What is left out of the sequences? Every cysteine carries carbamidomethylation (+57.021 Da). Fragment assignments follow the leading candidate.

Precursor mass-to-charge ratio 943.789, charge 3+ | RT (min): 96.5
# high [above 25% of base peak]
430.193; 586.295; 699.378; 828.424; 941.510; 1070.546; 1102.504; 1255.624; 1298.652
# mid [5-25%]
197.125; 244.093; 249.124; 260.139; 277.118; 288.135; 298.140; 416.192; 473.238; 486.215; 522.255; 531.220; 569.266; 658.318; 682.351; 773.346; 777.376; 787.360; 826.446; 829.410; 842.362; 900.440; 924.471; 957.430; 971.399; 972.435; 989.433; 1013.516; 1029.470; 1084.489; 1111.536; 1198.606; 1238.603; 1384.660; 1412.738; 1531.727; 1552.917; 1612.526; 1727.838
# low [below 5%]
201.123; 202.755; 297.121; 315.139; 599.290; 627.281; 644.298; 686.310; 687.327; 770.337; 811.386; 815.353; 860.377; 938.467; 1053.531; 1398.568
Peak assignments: 430.19 y4, 586.30 y5, 699.38 y6, 828.42 y7, 941.51 y8, 1070.55 y9, 1198.61 y10, 1255.62 y11, 1384.66 y12, 1531.73 y13, 1727.84 y15, 288.14 b2, 416.19 b3, 531.22 b4, 644.30 b5, 773.35 b6, 860.38 b7, 989.43 b8, 1102.50 b9, 244.09 y2-H2O, 569.27 y5-NH3, 682.35 y6-NH3, 811.39 y7-NH3, 924.47 y8-NH3, 1053.53 y9-NH3, 1238.60 y11-NH3, 627.28 b5-NH3, 842.36 b7-H2O, 971.40 b8-H2O, 1084.49 b9-H2O, 260.14 a2, 249.12 int(FE-CO), 277.12 int(FE), 298.14 int(PAE), 473.24 int(PVFE), 486.22 int(QDIE), 658.32 int(PVFEGQ)
Possible sequences:
1. TWQDIESELPVFEGQELEIRPAEN (prob. 0.99)
PTMs: none | Theoretical neutral mass: 2828.3505 Da | Share of listed intensity explained: 78% | Bond coverage: 18 of 23 | Protein: glycine--tRNA ligase (SMACR_08842, A0A8S8ZGD1) | Taxon: Sordaria macrospora | Measured neutral mass: 2828.345 Da | Order not shown by the fragments: T1-W2, P10-V11, P21-N24

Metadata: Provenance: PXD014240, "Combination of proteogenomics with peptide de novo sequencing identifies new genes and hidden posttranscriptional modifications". Sample origin: Sordaria macrospora. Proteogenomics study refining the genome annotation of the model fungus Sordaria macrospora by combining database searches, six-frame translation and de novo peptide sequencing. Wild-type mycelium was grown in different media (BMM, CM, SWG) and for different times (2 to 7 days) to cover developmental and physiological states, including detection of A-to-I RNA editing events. Sample details: strain: R19027 (wild type); genotype: wild type; genome: PRJNA391581; material: mycelium; time: 7 days; medium: BMM liquid medium; method: trypsin digestion, pH 8. Proteins were cut into peptides with trypsin.